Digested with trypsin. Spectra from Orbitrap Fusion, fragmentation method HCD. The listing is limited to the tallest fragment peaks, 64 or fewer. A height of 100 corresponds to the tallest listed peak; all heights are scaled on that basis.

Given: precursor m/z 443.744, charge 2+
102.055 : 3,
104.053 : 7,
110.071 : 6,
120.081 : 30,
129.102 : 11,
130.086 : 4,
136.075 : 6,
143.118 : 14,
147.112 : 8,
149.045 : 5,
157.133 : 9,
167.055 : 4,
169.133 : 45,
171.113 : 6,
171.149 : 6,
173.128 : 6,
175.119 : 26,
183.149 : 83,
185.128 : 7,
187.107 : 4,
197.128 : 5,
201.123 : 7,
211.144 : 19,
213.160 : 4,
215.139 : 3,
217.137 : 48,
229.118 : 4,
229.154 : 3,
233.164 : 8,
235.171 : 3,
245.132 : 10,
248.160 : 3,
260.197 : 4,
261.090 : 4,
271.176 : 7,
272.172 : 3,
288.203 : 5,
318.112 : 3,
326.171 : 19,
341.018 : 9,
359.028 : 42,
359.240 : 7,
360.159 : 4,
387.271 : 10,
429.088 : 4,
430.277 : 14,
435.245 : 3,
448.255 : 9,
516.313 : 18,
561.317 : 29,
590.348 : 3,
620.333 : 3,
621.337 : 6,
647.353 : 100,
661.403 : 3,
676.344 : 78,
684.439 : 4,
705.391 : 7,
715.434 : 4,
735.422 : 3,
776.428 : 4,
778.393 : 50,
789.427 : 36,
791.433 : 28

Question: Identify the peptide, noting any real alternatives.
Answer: PLDMAALR - 99%

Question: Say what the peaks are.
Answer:
mz,ion
104.05,Imm-M
175.12,y1
183.15,a2
211.14,b2
271.18,y2-NH3
288.20,y2
318.11,internal DMA
326.17,b3
359.24,y3
360.16,internal LDM
430.28,y4
561.32,y5
676.34,y6
789.43,y7

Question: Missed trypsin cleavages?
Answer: Missed cleavages: none.

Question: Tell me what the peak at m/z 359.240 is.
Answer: The identity of the m/z 359.240 peak is y3: the last 3 residues (ALR), charge 1+.

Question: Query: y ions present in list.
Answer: y1, y2, y3, y4, y5, y6 and y7.

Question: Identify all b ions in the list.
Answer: b2 and b3.